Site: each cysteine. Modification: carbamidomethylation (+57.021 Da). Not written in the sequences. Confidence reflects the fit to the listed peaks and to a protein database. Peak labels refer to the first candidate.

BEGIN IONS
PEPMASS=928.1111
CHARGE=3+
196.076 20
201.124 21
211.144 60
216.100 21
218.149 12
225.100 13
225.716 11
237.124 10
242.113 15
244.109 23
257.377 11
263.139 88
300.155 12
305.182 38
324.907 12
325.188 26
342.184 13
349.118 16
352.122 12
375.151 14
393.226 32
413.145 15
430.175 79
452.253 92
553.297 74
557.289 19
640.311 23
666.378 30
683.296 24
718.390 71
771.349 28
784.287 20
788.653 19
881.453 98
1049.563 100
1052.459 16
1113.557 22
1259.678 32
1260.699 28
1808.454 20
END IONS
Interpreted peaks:
218.149  y2
305.182  y3
452.253  y4
553.297  y5
666.378  y6
1113.557  y10
557.289  y10++
430.175  b3
640.311  b5
771.349  b6
201.124  y2-NH3
1049.563  y10-CH4SO
413.145  b3-NH3
325.188  int(NPL)
342.184  int(PLM)
349.118  int(SNM[+15.9949])
375.151  int(MGW)
Matches:
* WENPLMGWASTADPLSNM[+15.9949]VLTFSAK - high
Monoisotopic mass: 2781.3142 Da
Precursor mass error: -1.0 ppm
Bond coverage: 9 of 24
From protein: NADH dehydrogenase [ubiquinone] iron-sulfur protein 4, mitochondrial (Ndufs4, Q9CXZ1)
Position in protein: 107-131
Protein's organism: Mus musculus
Precursor neutral mass: 2781.311 Da

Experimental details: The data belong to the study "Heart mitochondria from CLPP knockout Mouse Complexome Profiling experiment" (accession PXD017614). The sample derives from Mus musculus. Sample details: material: heart mitochondria; extract: digitonin, BN-PAGE gel slices. The proteins had been digested by trypsin. The measurements were made on Q Exactive. Fragment m/z values are singly charged equivalents where a charge could be assigned, and as recorded otherwise.